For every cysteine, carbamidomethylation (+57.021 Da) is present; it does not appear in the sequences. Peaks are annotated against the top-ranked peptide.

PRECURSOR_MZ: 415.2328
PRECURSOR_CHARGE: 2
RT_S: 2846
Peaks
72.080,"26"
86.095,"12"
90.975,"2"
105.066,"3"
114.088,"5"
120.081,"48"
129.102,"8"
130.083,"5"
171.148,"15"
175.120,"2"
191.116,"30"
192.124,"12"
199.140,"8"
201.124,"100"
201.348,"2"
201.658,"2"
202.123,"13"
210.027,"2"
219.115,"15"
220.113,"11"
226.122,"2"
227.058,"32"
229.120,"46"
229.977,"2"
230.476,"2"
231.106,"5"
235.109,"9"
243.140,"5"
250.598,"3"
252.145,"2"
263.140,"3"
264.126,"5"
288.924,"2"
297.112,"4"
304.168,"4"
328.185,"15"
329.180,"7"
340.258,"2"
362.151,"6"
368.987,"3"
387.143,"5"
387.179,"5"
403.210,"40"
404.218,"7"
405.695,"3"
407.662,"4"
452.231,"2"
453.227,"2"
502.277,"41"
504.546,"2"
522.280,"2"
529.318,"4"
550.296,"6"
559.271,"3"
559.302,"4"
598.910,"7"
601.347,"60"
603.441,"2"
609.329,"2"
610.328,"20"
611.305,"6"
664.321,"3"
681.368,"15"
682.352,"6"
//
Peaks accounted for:
  72.080 immonium V
  86.095 immonium L/I
  175.120 y1+
  201.124 a2+
  229.120 b2+
  328.185 b3+
  403.210 y3+
  502.277 y4+
  601.347 y5+
Proposed sequence: DIVVPMR
Assignment confidence: 0.70
Observed mass: 828.451 Da

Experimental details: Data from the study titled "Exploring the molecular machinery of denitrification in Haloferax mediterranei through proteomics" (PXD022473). Organism: Haloferax mediterranei ATCC 33500. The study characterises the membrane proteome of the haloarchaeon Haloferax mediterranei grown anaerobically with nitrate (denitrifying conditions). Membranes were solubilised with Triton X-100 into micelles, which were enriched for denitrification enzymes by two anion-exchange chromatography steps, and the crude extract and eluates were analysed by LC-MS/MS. Recorded for this sample: strain: R-4 (ATCC 33500); material: membrane fraction (detergent micelles); genotype: wild type; treatment: anaerobic with 50 mM nitrate (denitrifying); time: 6 days anaerobic incubation; medium: 20% salt water with 0.5% yeast extract; extract: Triton X-100 solubilised membrane proteins; method: reversed-phase peptide LC, positive ESI QTOF, Auto MS/MS. Protein digestion was performed with trypsin. The fragmentation method was CID.